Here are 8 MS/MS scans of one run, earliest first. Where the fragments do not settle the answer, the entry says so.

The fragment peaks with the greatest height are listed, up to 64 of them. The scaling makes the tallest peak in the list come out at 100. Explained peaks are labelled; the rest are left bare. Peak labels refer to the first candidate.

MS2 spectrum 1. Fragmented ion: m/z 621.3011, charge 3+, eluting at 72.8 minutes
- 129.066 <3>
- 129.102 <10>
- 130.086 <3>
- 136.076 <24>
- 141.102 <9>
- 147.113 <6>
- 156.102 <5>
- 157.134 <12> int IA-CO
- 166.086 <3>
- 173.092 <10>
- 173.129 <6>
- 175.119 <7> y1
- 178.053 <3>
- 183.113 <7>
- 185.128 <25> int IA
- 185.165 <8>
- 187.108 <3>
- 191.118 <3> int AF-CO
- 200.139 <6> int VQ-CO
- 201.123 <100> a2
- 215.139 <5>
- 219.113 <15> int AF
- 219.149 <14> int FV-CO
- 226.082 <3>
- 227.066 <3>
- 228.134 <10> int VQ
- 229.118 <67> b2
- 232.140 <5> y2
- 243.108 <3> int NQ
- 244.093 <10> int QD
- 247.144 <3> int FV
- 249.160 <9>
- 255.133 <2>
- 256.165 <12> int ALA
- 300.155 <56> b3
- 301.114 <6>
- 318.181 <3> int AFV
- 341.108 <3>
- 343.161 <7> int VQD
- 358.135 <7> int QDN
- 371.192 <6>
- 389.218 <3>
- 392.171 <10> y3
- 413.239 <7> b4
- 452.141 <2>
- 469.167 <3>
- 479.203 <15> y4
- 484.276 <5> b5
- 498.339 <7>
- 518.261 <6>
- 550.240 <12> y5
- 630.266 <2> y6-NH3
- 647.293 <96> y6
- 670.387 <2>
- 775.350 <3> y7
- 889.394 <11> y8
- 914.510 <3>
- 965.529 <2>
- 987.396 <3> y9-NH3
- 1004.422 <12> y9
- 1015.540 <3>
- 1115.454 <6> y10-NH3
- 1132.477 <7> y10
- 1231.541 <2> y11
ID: DIALAFVQDNQPASC(+57.02)GR (prob. 0.75)

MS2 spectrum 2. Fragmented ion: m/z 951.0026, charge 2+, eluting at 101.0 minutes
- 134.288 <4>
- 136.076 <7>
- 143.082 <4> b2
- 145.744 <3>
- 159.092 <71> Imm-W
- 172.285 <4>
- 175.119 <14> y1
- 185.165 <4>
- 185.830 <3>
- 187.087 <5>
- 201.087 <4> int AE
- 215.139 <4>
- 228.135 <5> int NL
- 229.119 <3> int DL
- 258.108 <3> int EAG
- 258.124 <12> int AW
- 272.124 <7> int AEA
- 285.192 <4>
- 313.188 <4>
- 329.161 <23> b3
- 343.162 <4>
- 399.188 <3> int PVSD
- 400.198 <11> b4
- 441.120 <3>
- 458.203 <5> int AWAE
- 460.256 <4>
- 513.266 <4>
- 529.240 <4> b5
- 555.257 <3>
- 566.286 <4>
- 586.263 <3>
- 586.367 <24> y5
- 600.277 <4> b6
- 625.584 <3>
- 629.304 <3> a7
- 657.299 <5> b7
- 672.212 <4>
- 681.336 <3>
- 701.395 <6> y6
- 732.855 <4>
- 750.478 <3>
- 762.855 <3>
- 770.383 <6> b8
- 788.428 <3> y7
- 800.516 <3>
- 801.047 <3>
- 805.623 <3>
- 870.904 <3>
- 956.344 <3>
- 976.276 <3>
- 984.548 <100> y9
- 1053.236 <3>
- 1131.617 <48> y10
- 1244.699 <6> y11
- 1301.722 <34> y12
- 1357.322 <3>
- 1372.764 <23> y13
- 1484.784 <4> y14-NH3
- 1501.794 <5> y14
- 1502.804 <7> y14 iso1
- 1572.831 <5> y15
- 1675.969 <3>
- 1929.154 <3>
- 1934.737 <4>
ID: AAWAEAGLFPVSDLANLR (prob. 0.99)
PTMs: none

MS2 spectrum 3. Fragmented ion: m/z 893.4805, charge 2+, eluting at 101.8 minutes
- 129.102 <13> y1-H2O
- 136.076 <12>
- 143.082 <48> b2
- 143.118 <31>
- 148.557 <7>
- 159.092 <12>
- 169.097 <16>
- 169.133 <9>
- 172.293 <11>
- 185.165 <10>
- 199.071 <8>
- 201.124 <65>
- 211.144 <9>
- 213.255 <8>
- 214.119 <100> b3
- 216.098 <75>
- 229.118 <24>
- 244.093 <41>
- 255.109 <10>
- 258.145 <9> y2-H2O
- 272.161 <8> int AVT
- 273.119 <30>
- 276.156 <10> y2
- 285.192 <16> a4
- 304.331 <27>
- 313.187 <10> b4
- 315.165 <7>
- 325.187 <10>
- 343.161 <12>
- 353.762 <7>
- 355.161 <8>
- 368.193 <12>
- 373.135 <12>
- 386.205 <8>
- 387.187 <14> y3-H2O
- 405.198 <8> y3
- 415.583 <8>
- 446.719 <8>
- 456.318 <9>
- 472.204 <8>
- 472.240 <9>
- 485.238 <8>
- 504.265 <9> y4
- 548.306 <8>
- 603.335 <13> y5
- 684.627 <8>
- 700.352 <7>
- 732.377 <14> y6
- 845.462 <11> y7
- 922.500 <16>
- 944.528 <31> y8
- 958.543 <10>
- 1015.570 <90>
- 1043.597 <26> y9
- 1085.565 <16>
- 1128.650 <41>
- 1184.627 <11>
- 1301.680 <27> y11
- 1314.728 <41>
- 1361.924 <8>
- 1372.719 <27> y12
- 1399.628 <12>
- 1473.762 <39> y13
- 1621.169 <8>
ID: AAAVTAEEVVLEVVEEK (prob. 0.99)
PTMs: none

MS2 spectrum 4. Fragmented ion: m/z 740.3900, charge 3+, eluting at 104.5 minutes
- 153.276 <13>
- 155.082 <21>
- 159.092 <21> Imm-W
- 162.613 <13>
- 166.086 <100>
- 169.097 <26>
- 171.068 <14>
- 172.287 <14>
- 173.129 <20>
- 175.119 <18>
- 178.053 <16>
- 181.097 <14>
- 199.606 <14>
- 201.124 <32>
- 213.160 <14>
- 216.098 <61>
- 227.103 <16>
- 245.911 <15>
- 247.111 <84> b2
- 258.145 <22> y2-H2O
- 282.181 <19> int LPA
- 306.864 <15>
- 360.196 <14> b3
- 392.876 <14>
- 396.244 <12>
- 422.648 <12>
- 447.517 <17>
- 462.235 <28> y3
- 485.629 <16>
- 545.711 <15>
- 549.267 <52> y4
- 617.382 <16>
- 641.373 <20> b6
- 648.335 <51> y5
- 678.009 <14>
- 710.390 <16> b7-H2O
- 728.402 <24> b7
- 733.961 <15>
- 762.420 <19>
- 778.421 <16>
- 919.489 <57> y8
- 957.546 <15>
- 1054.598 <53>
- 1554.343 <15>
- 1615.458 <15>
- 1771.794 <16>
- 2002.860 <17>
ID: VM(+15.99)LPALSPTMELGTIVSWEK picked at isotope +1 (prob. 0.90)
PTMs: oxidation on M2

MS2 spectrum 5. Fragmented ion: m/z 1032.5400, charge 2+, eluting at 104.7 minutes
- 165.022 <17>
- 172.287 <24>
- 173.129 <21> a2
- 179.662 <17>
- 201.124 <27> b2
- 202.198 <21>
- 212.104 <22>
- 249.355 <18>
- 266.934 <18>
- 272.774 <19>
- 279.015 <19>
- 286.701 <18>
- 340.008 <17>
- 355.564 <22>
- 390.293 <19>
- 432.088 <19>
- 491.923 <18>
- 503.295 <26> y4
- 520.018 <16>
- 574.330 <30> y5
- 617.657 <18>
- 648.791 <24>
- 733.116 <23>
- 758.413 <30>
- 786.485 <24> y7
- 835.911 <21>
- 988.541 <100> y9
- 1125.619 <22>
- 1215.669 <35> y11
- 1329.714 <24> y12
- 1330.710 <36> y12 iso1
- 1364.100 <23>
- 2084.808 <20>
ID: SISFGELNNLSDVLATNLR picked at isotope +1 (prob. 0.70); or SISFGELN(+0.98)NLSDVLATNLR (prob. 0.20)
Either deamidation, or the instrument picked a heavier isotope.

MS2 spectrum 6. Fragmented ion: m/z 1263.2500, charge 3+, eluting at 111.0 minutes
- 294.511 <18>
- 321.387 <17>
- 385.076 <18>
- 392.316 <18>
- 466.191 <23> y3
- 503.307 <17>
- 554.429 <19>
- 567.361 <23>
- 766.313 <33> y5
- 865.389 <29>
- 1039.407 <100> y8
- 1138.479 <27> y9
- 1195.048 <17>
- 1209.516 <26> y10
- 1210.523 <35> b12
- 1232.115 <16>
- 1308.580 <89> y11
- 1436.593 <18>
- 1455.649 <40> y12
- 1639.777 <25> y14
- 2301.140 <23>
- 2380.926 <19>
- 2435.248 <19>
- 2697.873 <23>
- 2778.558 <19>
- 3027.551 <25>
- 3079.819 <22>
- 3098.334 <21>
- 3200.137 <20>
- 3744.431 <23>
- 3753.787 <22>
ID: MDVPP(+15.99)GAPC(+57.02)PTAPEQPNC(+57.02)LVALFVAVGTDYHC(+57.02)MR picked at isotope +1 (prob. 0.65); or M(+15.99)DVPPGAPC(+57.02)PTAPEQPNC(+57.02)LVALFVAVGTDYHC(+57.02)MR picked at isotope +1 (prob. 0.10)
Too few site-determining ions to place the modification firmly.

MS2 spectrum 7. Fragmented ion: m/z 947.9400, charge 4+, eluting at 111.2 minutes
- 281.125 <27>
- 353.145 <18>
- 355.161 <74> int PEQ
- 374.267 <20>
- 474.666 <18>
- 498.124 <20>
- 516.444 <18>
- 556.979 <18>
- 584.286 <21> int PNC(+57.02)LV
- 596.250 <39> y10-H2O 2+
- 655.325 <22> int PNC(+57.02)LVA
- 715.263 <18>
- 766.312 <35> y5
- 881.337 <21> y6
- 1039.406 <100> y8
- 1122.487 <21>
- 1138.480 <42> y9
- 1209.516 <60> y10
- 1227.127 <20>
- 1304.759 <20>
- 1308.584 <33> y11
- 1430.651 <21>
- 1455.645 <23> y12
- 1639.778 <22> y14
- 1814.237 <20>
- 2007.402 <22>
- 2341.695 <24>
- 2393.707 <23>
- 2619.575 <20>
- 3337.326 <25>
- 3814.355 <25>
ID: MDVPP(+15.99)GAPC(+57.02)PTAPEQPNC(+57.02)LVALFVAVGTDYHC(+57.02)MR picked at isotope +2 (prob. 0.40); or M(+15.99)DVPPGAPC(+57.02)PTAPEQPNC(+57.02)LVALFVAVGTDYHC(+57.02)MR picked at isotope +2 (prob. 0.05)
Too few site-determining ions to place the modification firmly.

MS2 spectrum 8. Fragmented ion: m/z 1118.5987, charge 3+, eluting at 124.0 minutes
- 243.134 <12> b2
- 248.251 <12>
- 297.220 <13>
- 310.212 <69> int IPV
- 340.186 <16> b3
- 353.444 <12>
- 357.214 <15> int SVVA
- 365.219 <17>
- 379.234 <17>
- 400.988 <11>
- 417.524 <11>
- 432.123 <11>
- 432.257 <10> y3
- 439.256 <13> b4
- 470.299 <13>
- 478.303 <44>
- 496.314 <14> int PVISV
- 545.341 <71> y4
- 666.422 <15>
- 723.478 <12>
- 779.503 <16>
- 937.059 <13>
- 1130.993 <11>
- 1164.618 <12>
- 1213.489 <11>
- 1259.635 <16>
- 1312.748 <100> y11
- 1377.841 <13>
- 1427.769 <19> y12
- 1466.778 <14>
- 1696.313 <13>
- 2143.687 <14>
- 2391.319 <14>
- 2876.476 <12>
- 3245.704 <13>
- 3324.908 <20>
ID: EIPVISVVAIMGTTEESAVDPLTEVLN(+0.98)IREK (prob. 0.60)

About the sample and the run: The protein sample was treated with trypsin for digestion. MS instrument: Q Exactive.